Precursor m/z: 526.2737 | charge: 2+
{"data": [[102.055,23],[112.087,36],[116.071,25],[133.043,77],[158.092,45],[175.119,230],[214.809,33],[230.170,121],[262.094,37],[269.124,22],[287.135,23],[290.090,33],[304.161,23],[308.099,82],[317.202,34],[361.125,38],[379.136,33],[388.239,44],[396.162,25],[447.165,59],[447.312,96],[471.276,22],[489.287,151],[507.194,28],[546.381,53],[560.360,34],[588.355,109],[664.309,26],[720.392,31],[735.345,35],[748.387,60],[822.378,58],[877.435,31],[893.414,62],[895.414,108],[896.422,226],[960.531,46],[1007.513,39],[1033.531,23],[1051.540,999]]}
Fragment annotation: y1 +R 175.119; y2 +E 304.161; y5 +TVC[Carbamidomethyl] 664.309; y6 +A 735.345; b1 +[TMT6plex]-S 317.202; b2 +A 388.239; b3 +T 489.287; b4 +V 588.355; b5 +C[Carbamidomethyl] 748.387; b6 +E 877.435; y1-NH3 158.092; y2-NH3 287.135; y3-NH3 447.165; b3-H2O 471.276; a4 560.360; a5 720.392; parent 1051.540; E immonium 102.055; R-NH3 immonium 112.087; C(cam) immonium 133.043; intact tag 230.170
Peptide candidates:
1) [TMT6plex]-SATVC[Carbamidomethyl]ER | 0.99
Modified residues: a TMT 6/10/11-plex tag on the N-terminus and carbamidomethylation on C5
Mass error: -0.2 ppm
Bond coverage: 6 of 6
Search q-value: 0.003
Species: Homo sapiens

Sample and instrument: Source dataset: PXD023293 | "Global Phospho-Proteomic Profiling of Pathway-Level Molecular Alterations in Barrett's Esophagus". The sample was prepared from Homo sapiens. The sample: material: esophageal biopsy; multiplexed: Barrett's esophagus, paired adjacent normal and non-Barrett's control biopsies. The proteins underwent trypsin digestion. The peptides were measured on Q Exactive HF-X. These are deconvoluted peaks, so an ion of higher charge, the precursor included, can appear at its 1+ m/z.